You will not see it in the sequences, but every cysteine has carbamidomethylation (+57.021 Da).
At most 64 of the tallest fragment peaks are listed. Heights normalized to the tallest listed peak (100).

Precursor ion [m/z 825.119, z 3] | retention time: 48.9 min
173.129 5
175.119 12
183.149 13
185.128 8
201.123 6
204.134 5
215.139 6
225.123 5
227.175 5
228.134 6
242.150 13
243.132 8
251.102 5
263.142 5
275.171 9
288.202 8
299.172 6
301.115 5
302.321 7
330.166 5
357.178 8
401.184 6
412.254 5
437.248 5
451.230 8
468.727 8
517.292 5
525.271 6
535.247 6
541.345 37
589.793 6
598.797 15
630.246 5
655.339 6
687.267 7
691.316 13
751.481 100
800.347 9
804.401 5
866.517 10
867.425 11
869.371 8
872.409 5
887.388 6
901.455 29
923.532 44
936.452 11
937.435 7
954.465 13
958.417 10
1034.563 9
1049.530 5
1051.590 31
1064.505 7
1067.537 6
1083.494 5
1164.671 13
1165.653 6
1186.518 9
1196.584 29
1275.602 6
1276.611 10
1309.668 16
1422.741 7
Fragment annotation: a2 173.129 | y1 175.119 | b2 201.123 | internal-LE-CO 215.139 | internal-LE-H2O 225.123 | internal-LL 227.175 | internal-LQ 242.150 | internal-LE 243.132 | y2 288.202 | internal-LQG 299.172 | internal-QGD 301.115 | internal-SLE 330.166 | internal-LLQG 412.254 | b4 437.248 | b11-H2O^2 468.727 | y10-H2O^2 517.292 | b12-H2O^2 525.271 | y5 541.345 | b13-H2O^2 589.793 | b13^2 598.797 | b14^2 655.339 | y7 751.481 | y8 866.517 | b10 867.425 | b19-H2O^2 901.455 | y9 923.532 | b11-H2O 936.452 | b11 954.465 | y10-NH3 1034.563 | b12-H2O 1049.530 | y10 1051.590 | b12 1067.537 | y11 1164.671 | b13 1196.584 | b14 1309.668 | b15 1422.741
Best match: ISHVSTGGGASLELLQGDPLPGVIR
Match confidence: 99%
Elemental formula: C108H181N31O35
Theoretical neutral mass: 2472.3336 Da
Bonds covered: 14 of 24
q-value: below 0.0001
Measured neutral mass: 2472.335 Da
Stretches of unproven order: I1-S2, H3-V4, S5-A10, P19-L20, P21-V23

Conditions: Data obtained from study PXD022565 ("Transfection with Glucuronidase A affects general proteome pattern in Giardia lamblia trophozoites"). Taxonomy: Giardia duodenalis assemblage B. Trophozoite pellets lysed in 8 M urea, reduced, alkylated, acetone precipitated, trypsin digested; 500 ng injected in triplicate on EASY-nLC 1000 C18 60 min gradient, Q Exactive HF, top-15 data-dependent acquisition. Experimental condition: strain: WBC6; material: trophozoites; genotype: wild type (untransfected); medium: modified TYI-S-33. Cleaved with trypsin. Instrument: Q Exactive HF, HCD.